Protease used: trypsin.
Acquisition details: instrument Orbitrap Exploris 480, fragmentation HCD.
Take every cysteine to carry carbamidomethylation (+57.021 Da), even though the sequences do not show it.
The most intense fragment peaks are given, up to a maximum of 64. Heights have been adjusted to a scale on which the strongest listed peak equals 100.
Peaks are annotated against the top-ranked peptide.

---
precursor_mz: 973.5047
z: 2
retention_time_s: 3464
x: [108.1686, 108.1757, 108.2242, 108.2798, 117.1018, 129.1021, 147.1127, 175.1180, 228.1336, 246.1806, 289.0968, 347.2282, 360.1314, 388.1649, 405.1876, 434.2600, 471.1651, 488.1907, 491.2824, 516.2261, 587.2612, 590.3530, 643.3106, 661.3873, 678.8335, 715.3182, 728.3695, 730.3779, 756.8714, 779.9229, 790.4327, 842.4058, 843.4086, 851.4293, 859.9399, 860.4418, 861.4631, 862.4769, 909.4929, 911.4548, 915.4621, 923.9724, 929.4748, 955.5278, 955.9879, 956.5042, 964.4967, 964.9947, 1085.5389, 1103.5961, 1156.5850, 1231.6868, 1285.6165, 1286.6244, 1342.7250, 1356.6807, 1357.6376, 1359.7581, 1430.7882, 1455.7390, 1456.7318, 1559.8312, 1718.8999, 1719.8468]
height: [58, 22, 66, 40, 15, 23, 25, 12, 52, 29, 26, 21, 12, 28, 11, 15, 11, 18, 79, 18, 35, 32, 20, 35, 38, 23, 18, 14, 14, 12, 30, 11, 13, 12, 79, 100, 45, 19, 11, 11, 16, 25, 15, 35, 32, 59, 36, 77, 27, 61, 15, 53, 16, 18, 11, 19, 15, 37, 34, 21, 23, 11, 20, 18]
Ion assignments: 147.1127 (y1 +K); 246.1806 (y2 +V); 347.2282 (y3 +T); 434.2600 (y4 +S); 491.2824 (y5 +G); 590.3530 (y6 +V); 661.3873 (y7 +A); 790.4327 (y8 +E); 861.4631 (y9 +A); 1103.5961 (y11 +EL); 1231.6868 (y12 +K); 1359.7581 (y13 +Q); 1430.7882 (y14 +A); 779.9229 (y15^2+ +Q); 1718.8999 (y16 +C); 859.9399 (y16^2+); 923.9724 (y17^2+ +Q); 228.1336 (b2 +VQ); 388.1649 (b3 +C); 516.2261 (b4 +Q); 587.2612 (b5 +A); 715.3182 (b6 +Q); 843.4086 (b7 +K); 1085.5389 (b9 +EL); 1156.5850 (b10 +A); 1285.6165 (b11 +E); 643.3106 (b11^2+); 1356.6807 (b12 +A); 678.8335 (b12^2+); 1455.7390 (b13 +V); 728.3695 (b13^2+); 756.8714 (b14^2+ +G); 129.1021 (y1-H2O); 1342.7250 (y13-NH3); 851.4293 (y16-NH3^2+); 915.4621 (y17-NH3^2+); 842.4058 (b16-NH3^2+); 964.4967 (precursor-H2O^2+); 964.9947 (precursor-NH3^2+); 289.0968 (internal QC); 360.1314 (internal CQA); 488.1907 (internal QCQA); 860.4418 (y16^2+ iso1); 1286.6244 (b11 iso1); 1456.7318 (b13 iso1)
Likeliest peptide: VQCQAQKELAEAVGSTVK
How sure: very high
PTMs: only the fixed ones | Mass error: +0.5 ppm | Share of listed intensity explained: 74% | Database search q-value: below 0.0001 | Source protein: Polyribonucleotide nucleotidyltransferase (pnp, A0A6N2RIY3) | Protein positions: 215-232 | Order taken from the database: E8-L9